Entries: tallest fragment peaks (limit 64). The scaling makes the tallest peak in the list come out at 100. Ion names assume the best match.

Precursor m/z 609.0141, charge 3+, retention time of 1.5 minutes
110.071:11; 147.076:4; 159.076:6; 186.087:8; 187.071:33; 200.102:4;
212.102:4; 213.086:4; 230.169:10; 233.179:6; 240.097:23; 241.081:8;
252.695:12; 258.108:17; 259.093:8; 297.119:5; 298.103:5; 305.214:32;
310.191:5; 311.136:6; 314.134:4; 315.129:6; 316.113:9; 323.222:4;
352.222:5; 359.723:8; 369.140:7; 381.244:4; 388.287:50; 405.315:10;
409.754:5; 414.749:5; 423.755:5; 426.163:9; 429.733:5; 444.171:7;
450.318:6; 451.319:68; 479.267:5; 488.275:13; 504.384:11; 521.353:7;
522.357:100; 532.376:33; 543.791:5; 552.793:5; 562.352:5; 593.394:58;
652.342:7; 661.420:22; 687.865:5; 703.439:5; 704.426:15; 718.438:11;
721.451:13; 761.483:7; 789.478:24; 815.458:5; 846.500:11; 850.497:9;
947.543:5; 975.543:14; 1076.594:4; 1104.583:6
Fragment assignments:
y1 451.319
y2 522.357
y3 593.394
y4 721.451
y5 850.497
b2 532.376
b3 661.420
b4 718.438
b4++ 359.723
b5 789.478
b6 846.500
b6++ 423.755
b7 975.543
b7++ 488.275
b8 1104.583
b8++ 552.793
b10++ 652.342
b11++ 687.865
y4-H2O 703.439
y4-NH3 704.426
b6-H2O++ 414.749
b7-H2O++ 479.267
b8-H2O++ 543.791
a1 405.315
a2 504.384
a5 761.483
a7 947.543
a8 1076.594
internal EG-CO 159.076
internal GAG 186.087
internal EG 187.071
internal QA 200.102
internal EQ-H2O 240.097
internal EE-H2O 241.081
internal EQ 258.108
internal EE 259.093
internal GEE-H2O 298.103
internal EGAG 315.129
internal GEE 316.113
internal GEEQ 444.171
cleaved tag 305.214
Peptide call: K[TMTpro]VEGAGEEQAAK[TMTpro] (0.90); alternatively [TMTpro]-KVEGAGEEQAAK[TMTpro] (0.10)
The site of the modification is ambiguous.
Mods: a TMTpro tag on K1 and a TMTpro tag on K12
Precursor mass error: -1.8 ppm
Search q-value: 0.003
From protein: Neurofilament light polypeptide (NEFL, P07196)
Location: 529-540
Taxon: Homo sapiens
Measured neutral mass: 1824.020 Da
Residues the ladder does not order: K1-V2

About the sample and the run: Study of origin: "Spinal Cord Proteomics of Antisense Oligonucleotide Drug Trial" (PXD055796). Source organism: Homo sapiens. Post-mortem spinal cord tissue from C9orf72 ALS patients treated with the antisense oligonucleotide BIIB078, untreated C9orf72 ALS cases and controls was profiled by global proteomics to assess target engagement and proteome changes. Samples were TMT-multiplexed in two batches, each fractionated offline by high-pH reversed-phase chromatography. Proteins were proteolysed with trypsin. Acquisition details: instrument Orbitrap Astral, fragmentation HCD.